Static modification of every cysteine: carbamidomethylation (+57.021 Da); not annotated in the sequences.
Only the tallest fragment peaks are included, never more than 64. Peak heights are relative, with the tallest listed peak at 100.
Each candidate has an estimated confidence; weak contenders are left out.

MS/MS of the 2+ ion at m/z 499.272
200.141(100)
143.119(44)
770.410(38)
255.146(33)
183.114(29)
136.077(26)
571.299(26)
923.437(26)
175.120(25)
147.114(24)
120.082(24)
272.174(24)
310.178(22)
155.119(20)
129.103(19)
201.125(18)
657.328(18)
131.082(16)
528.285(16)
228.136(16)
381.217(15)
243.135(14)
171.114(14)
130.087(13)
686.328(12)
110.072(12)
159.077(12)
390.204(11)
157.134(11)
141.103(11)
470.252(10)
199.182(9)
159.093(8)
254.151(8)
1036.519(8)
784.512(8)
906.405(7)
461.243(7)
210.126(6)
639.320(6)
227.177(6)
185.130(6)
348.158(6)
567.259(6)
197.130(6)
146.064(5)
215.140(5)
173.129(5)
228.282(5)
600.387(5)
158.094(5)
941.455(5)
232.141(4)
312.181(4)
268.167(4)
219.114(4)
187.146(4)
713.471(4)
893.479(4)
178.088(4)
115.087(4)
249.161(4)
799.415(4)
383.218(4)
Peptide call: NILEFAYK
Conf.: 0.99
Close rivals: -
PTMs: none
Elemental formula: C48H72N10O13
Theoretical neutral mass: 996.5280 Da
Intensity explained: 42%
From protein: Microvitellogenin-like (A0A8R2DPG3)
Taxon: Bombyx mori
Measured neutral mass: 996.529 Da
Order not shown by the fragments: N1-I2
Labelled peaks: y1 = 147.114, y2 = 310.178, y3 = 381.217, y4 = 528.285, y5 = 657.328, y6 = 770.410, b2 = 228.136, y1-H2O = 129.103, y1-NH3 = 130.087, y5-H2O = 639.320, b2-H2O = 210.126, a2 = 200.141, internal EFA = 348.158, internal LEF = 390.204, internal LEFA = 461.243, imm. F = 120.082, imm. Y = 136.077

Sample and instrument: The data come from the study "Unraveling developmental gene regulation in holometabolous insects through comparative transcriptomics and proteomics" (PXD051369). The sample was prepared from Bombyx mori. The sample: material: whole animal; time: egg, freshly laid (white); stage: egg. The protease used was trypsin. Spectra were recorded on Orbitrap Exploris 480 using HCD fragmentation.